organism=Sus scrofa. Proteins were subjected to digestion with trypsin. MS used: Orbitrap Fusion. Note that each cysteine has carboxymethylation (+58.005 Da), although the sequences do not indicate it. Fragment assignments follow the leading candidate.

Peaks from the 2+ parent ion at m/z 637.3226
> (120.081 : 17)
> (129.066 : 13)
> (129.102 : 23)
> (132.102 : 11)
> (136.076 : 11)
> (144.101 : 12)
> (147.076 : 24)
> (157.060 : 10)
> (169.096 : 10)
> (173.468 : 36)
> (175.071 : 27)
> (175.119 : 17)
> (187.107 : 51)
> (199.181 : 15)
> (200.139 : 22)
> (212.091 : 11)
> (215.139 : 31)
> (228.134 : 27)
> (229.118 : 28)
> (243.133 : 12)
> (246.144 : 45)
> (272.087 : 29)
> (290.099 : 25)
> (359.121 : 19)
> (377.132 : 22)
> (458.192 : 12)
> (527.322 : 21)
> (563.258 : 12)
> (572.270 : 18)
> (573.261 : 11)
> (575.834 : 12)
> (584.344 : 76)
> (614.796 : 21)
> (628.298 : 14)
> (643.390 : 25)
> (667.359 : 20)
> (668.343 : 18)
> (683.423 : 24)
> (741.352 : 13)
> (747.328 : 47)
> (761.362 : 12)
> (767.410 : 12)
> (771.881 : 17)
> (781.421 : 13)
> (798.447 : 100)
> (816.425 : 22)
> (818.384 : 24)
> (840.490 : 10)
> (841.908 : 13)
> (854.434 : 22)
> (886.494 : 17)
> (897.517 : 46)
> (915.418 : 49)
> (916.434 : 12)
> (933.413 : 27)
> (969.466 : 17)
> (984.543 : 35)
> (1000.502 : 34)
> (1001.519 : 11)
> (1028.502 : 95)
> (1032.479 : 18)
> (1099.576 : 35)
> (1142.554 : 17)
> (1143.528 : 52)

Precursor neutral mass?
(m/z − 1.00728) × 2 = 1272.631 Da.

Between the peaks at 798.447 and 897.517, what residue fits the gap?
The separation is 99.070, consistent with valine (V) at residue mass 99.068.

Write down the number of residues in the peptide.
Residue count: 12.

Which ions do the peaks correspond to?
132.102 [y1 +L]; 246.144 [y2 +N]; 527.322 [y5 +PAL]; 683.423 [y6 +R]; 798.447 [y7 +D]; 897.517 [y8 +V]; 984.543 [y9 +S]; 1099.576 [y10 +D]; 175.071 [b2 +SS]; 290.099 [b3 +D]; 377.132 [b4 +S]; 747.328 [b7 +VDR]; 915.418 [b9 +PA]; 1028.502 [b10 +L]; 1142.554 [b11 +N]; 228.134 [y2-H2O]; 229.118 [y2-NH3]; 781.421 [y7-NH3]; 157.060 [b2-H2O]; 272.087 [b3-H2O]; 359.121 [b4-H2O]; 458.192 [b5-H2O]; 563.258 [b11-NH3++]; 147.076 [a2]; 1000.502 [a10]; 169.096 [PA internal]; 187.107 [SV internal]

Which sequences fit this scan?
SSDSVDRPALNL
ID confidence: 99%

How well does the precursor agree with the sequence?
From the calculated m/z, 637.3228, an error of -0.3 ppm follows.

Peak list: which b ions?
b2, b3, b4, b7, b9, b10 and b11.